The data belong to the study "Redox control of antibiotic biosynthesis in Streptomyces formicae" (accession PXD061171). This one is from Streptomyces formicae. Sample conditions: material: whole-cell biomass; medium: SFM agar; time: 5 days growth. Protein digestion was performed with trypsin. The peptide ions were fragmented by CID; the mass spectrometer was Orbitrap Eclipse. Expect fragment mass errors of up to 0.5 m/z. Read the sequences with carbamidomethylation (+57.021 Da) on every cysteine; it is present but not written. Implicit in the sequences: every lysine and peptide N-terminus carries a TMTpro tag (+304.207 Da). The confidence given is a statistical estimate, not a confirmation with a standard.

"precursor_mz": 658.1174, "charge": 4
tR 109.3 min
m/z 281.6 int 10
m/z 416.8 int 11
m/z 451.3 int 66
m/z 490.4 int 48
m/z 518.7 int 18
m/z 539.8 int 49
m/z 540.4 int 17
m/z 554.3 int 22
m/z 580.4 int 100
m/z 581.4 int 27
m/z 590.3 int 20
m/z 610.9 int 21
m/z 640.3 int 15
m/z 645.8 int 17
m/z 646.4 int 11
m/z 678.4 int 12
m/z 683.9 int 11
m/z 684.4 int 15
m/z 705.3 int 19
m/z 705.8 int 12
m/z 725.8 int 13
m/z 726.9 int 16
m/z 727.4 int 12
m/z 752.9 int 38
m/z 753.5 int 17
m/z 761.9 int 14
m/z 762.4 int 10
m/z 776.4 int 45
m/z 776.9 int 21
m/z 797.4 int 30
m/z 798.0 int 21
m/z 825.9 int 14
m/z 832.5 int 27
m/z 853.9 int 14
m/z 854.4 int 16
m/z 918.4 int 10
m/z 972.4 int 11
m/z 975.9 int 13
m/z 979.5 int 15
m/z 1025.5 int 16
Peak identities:
m/z 451.3: y1
m/z 580.4: y2
m/z 518.7: y6^2+
m/z 554.3: y7^2+
m/z 610.9: y8^2+
m/z 725.8: y10^2+
m/z 776.4: y11^2+
m/z 825.9: y12^2+
m/z 646.4: b3
m/z 832.5: b5
m/z 979.5: b6
m/z 490.4: b6^2+
m/z 539.8: b7^2+
m/z 705.3: b10^2+
m/z 761.9: b11^2+
m/z 797.4: b12^2+
m/z 854.4: b13^2+
m/z 918.4: b14^2+
m/z 975.9: b15^2+
m/z 1025.5: b16^2+
m/z 645.8: b9-H2O^2+
m/z 752.9: b11-H2O^2+
m/z 581.4: y2 iso1
First choice: LDLDAFVTETIALEDVEK [confident]
Mods: only the fixed ones; Chemical formula: C106[13C]14H195N21[15N]4O39; Error: +0.4 ppm; Share of listed intensity explained: 73%; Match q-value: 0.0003; Taxon: Streptomyces formicae; Measured neutral mass: 2628.440 Da; Order taken from the database: L1-L3, D4-A5, E9-T10